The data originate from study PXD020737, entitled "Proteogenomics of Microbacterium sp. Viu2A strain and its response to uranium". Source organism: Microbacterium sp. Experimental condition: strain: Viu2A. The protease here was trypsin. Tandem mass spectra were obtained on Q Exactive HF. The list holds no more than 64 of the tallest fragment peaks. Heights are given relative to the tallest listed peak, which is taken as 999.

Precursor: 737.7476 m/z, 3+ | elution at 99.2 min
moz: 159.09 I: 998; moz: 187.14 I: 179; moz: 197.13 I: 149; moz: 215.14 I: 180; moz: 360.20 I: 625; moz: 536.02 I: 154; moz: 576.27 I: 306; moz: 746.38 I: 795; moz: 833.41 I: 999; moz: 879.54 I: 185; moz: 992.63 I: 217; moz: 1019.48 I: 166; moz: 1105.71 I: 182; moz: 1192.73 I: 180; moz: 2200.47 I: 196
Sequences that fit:
- ITVAQRPLLLSWSGITDQGR (prob. 90%)
PTMs: none; Chemical formula: C98H163N29O29; Theoretical neutral mass: 2210.2172 Da; Error: +1.7 ppm; Bond coverage: 9 of 19; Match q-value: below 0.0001; Neutral mass: 2210.221 Da; Order taken from the database: I1-T2, V3-L8, G14-I15, T16-D17, Q18-R20
Assignments:
moz: 159.09 I: 998 assignment: imm(W); moz: 187.14 I: 179 assignment: a2; moz: 197.13 I: 149 assignment: b2-H2O; moz: 215.14 I: 180 assignment: b2; moz: 360.20 I: 625 assignment: y3; moz: 536.02 I: 154 assignment: unknown; moz: 576.27 I: 306 assignment: y5; moz: 746.38 I: 795 assignment: y7; moz: 833.41 I: 999 assignment: y8; moz: 879.54 I: 185 assignment: b8; moz: 992.63 I: 217 assignment: b9; moz: 1019.48 I: 166 assignment: y9; moz: 1105.71 I: 182 assignment: b10; moz: 1192.73 I: 180 assignment: b11; moz: 2200.47 I: 196 assignment: unknown